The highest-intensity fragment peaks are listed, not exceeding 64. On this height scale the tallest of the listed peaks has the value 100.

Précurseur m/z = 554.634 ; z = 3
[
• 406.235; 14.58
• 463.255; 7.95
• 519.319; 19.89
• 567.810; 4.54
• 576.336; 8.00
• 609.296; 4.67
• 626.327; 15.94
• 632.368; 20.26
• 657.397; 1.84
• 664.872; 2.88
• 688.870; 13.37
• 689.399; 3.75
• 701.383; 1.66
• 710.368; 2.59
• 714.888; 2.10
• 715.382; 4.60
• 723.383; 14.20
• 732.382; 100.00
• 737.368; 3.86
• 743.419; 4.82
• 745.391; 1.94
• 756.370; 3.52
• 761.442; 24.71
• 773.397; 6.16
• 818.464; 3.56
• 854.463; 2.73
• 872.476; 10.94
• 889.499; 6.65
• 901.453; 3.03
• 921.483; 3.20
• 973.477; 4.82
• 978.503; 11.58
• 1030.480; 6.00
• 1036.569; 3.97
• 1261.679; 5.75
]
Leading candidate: (cam)-TNKPQFQEIIASTK
Certainty: possible
Also possible: TNK(cam)PQFQEIIASTK (unlikely)
The doubt is over which residue is modified.
Measured neutral mass: 1660.880 Da
Assignments (top candidate): y4 = 406.235 | y5 = 519.319 | b5-NH3 = 609.296 | b5 = 626.327 | b6-NH3 = 756.370 | y7 = 761.442 | b6 = 773.397 | y8-NH3 = 872.476 | y8 = 889.499 | b7 = 901.453 | y9 = 1036.569 | y11 = 1261.679

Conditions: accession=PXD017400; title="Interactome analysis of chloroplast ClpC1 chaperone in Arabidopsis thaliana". The sample under study is from Arabidopsis thaliana. Conditions of this sample: material: rosette leaf, StrepTactin affinity eluate. Proteolysis was carried out with trypsin. Instrument | Q Exactive.